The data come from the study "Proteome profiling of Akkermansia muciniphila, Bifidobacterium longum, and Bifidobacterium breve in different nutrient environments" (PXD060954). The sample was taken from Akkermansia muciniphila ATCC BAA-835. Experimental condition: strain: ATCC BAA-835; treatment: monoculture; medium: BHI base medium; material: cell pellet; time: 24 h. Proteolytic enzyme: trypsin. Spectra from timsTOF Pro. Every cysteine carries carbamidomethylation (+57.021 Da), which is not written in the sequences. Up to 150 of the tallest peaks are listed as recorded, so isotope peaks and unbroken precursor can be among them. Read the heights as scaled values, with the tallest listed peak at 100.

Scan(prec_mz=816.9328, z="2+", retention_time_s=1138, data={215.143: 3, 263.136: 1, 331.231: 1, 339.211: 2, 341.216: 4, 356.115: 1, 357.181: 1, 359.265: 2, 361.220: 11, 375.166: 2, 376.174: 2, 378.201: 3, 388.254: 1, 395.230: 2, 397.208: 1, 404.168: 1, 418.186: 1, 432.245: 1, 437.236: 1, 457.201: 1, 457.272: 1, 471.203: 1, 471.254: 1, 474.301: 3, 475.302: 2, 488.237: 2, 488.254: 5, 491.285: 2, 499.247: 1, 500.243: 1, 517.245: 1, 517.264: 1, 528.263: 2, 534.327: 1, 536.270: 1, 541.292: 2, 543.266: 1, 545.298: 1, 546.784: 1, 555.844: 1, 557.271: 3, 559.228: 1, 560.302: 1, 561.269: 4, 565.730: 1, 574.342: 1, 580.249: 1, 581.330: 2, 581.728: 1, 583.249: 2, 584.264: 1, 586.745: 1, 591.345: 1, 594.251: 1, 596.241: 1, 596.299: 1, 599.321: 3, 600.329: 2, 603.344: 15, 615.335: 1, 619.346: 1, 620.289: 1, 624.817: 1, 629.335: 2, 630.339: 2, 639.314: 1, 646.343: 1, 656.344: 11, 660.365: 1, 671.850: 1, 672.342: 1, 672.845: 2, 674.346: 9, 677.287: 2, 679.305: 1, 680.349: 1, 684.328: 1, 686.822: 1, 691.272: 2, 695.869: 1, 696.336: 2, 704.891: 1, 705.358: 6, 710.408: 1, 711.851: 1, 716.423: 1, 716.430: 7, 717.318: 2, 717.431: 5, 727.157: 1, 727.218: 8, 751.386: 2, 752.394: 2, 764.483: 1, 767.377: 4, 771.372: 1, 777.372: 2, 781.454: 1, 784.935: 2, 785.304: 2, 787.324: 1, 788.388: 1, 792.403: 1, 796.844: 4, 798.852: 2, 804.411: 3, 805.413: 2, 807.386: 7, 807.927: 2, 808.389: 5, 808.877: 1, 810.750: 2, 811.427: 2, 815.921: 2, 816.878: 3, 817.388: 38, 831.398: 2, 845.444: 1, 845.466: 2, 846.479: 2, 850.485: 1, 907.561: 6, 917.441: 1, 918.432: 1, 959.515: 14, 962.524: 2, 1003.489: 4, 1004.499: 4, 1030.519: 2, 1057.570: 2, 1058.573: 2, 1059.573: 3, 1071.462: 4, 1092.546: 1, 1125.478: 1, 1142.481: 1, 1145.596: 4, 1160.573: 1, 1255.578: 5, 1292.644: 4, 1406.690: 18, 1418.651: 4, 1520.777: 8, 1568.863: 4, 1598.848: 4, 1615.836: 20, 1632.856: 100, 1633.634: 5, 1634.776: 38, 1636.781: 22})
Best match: LLNM[Oxidation]SVNEIELSVR (99%)
Mods: oxidation on M4
Formula: C69H121N19O24S
Monoisotopic mass: 1631.8553 Da
Share of listed intensity explained: 39%
Backbone bonds with an ion: 10 of 13
Protein's organism: Akkermansia muciniphila
Order not shown by the fragments: S12-R14
Peak identities: 341.216 (b3), 361.220 (y3), 375.166 (LNM[Oxidation] internal), 457.272 (y4-NH3), 471.254 (y8-H2O++), 474.301 (y4), 488.254 (b4), 557.271 (b5-H2O), 603.344 (y5), 656.344 (b6-H2O), 674.346 (b6), 716.430 (y6), 717.431 (y6 M+1), 751.386 (y13-H2O++), 771.372 (b7-NH3), 784.935 (precursor-CH4SO++), 788.388 (b7), 807.927 (precursor-H2O++), 845.466 (y7), 917.441 (b8), 959.515 (y8), 1030.519 (b9), 1058.573 (y9), 1145.596 (y10), 1292.644 (y11), 1406.690 (y12), 1632.856 (precursor)